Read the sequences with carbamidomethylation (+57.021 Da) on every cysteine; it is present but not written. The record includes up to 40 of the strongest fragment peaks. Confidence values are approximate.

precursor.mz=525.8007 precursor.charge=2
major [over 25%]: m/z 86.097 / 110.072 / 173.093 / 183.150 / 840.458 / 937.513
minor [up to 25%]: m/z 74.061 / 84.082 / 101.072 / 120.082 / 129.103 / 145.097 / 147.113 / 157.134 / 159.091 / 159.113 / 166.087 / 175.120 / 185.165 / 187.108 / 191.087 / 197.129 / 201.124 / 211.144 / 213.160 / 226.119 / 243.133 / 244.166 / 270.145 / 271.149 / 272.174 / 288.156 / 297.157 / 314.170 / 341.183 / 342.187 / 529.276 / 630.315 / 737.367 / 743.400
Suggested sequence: LPPLTPEQR (confident)
Modified residues: none; Theoretical neutral mass: 1049.5869 Da; Precursor error: -0.1 ppm; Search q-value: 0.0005; Measured neutral mass: 1049.587 Da
Matched peaks: 74.061 is imm T; 86.097 is imm L/I; 101.072 is imm Q; 175.120 is y1; 183.150 is a2; 211.144 is b2; 529.276 is y4; 630.315 is y5; 743.400 is y6; 840.458 is y7; 937.513 is y8

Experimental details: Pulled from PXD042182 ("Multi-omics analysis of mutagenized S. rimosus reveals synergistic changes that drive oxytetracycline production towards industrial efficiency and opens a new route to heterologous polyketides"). The biological material was derived from Streptomyces rimosus subsp. rimosus. Experimental condition: material: cells. Digestion: trypsin. Instrument | Q Exactive HF. Fragments with a clear isotope pattern were recalculated as singly charged ions.